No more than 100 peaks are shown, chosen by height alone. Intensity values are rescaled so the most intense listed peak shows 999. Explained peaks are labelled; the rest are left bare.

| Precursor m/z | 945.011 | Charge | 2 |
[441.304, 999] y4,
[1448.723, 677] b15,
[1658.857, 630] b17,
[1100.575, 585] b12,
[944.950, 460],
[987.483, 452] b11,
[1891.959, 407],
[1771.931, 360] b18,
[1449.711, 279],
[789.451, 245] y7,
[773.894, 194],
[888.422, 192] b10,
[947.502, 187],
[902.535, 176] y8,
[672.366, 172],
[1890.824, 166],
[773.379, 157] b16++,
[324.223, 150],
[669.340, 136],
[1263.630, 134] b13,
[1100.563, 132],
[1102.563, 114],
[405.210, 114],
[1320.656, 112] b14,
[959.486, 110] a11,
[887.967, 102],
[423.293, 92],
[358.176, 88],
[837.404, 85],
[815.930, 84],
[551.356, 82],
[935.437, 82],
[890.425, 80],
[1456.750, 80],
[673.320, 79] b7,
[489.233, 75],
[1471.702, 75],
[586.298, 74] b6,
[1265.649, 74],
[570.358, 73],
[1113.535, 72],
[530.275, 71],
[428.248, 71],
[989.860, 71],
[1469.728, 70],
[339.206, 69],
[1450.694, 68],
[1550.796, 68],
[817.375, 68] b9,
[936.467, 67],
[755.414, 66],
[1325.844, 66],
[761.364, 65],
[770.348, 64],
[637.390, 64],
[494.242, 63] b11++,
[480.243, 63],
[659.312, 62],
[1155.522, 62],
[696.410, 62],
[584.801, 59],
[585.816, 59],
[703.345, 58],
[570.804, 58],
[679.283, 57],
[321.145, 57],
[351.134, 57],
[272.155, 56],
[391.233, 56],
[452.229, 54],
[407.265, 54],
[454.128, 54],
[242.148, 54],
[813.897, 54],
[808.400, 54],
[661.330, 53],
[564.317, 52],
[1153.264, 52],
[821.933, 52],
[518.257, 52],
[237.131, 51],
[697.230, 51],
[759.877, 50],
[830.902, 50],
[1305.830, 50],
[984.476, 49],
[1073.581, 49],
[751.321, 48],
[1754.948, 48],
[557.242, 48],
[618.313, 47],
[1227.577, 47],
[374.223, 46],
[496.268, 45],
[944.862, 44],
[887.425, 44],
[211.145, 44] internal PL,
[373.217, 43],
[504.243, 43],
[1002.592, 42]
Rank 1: SRPSSASSGAVLYGQPLLV
Match probability: 99%
Modifications: none; Chemical formula: C83H137N23O27; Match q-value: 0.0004; From protein: Ubiquitin carboxyl-terminal hydrolase 4 (Usp4, P35123); Species: Mus musculus; Cleavage: one end was not made by the enzyme; Stretches of unproven order: S1-A6, S8-G9

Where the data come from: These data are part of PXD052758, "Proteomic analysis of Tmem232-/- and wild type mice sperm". The sample originates from Mus musculus. Experimental condition: material: sperm from caudal epididymis; time: 8 weeks old; multiplexed genotypes: Tmem232 knockout and wild type. The digestion used trypsin. For these measurements the instrument was timsTOF Pro. Processing: isotope clusters collapsed and converted to charge 1; other peaks left as measured.